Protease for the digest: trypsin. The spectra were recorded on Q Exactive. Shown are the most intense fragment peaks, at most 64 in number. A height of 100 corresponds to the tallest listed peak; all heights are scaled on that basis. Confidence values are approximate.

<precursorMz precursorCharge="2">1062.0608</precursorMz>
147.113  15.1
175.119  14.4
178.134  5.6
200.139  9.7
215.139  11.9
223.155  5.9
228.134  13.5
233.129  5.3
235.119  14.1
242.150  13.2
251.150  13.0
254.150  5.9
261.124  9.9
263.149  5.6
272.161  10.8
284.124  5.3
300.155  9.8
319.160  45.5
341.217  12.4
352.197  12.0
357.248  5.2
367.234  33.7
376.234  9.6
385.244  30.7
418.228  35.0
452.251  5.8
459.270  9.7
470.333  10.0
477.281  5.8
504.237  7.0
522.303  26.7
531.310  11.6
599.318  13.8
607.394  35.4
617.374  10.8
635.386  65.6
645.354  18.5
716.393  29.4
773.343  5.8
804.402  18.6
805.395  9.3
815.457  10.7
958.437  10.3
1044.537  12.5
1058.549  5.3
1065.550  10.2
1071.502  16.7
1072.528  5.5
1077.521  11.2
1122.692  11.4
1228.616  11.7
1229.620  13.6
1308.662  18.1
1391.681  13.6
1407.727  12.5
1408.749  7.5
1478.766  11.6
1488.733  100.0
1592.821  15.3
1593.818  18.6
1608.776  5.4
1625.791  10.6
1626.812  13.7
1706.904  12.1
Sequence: IGITLHPYYSYVANIVGDK
Probability: 0.95
Not ruled out: none close
Mods: none; Calculated mass: 2122.1099 Da; Precursor error: -1.3 ppm; Share of listed intensity explained: 69%; Bonds covered: 13 of 18; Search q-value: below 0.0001; Neutral mass: 2122.107 Da; Residues whose order the peaks leave open: I1-T4, S10-Y11, G17-D18
Explained peaks: y13 (1488.73) | b6 (635.39) | y3 (319.16) | a6 (607.39) | y4 (418.23) | b4-H2O (367.23) | b4 (385.24) | y7 (716.39) | y14-H2O^2+ (804.40) | y6 (645.35) | b11 (1308.66) | y1 (147.11) | int HP (235.12) | y11 13C (1229.62) | y12 (1391.68) | int NI (228.13) | int LH (251.15) | b12 (1407.73) | int TLH (352.20) | int IT (215.14) | y11 (1228.62) | b13 (1478.77) | y5 (531.31) | int GIT (272.16) | b6-H2O (617.37) | y8 (815.46) | y14 (1625.79) | y10 (1065.55) | int PY (261.12) | int NI-CO (200.14) | int LH-CO (223.16) | int GIT-H2O (254.15) | int PYYSYV (773.34) | y14-NH3 (1608.78) | int PY-CO (233.13) | a4 (357.25)